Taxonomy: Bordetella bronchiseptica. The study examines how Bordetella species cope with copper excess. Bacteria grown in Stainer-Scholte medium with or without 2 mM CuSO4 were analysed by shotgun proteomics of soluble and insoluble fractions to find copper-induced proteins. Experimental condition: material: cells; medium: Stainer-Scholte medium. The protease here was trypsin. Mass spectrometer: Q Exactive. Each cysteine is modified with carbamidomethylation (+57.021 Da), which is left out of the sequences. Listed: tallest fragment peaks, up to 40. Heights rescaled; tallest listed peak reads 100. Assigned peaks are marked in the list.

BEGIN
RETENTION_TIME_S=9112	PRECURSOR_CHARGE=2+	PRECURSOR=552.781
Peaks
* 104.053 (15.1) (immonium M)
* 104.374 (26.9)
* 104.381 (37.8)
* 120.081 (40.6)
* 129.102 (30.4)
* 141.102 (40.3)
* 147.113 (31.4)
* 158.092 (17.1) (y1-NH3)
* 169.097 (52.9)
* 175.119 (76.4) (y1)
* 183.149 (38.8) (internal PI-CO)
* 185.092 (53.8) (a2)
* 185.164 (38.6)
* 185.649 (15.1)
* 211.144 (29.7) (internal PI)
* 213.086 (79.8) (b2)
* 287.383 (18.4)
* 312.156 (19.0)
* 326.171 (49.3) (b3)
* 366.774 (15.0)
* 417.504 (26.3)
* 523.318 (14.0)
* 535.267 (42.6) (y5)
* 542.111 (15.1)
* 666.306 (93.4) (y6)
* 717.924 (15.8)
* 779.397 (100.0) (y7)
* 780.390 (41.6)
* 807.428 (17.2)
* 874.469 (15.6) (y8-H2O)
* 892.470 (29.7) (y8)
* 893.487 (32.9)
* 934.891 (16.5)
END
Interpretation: DPILMASAMR
Certainty: secure
Alternatives: none in contention
Modified residues: none | Bonds covered: 5 of 9 | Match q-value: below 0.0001 | Order taken from the database: D1-P2, A6-M9